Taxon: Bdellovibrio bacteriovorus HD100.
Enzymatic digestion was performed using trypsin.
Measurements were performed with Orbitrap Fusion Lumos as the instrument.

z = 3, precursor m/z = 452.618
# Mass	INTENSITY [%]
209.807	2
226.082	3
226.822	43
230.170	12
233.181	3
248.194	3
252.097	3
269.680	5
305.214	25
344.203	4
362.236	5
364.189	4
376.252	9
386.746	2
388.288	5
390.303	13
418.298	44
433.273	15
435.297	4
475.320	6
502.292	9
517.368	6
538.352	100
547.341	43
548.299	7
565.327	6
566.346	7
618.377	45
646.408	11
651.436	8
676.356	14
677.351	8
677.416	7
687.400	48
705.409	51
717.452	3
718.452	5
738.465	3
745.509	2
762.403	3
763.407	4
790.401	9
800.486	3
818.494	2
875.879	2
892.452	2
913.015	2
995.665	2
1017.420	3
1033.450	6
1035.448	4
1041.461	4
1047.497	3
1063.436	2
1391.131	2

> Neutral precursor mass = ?
1354.832 Da [(m/z − 1.00728) × 3].

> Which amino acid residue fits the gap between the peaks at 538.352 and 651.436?
For a gap of 113.084, the match is leucine or isoleucine (L/I), with residue mass 113.084.

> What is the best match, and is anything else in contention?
{"[TMTpro]-IEASISK[TMTpro]": "fairly confident"}

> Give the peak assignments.
* 269.680 = y2(2+)
* 305.214 = tag ion
* 390.303 = a1
* 418.298 = b1
* 538.352 = y2
* 547.341 = b2
* 618.377 = b3
* 651.436 = y3
* 677.416 = a4
* 687.400 = b4-H2O
* 705.409 = b4
* 738.465 = y4
* 800.486 = b5-H2O
* 818.494 = b5

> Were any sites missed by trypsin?
Missed sites: 0.

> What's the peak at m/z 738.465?
Peak at m/z 738.465, assigned y4: the last 4 residues (SISK), charge 1+.

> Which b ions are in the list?
b1, b2, b3, b4 and b5.

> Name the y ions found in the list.
y2, y3 and y4.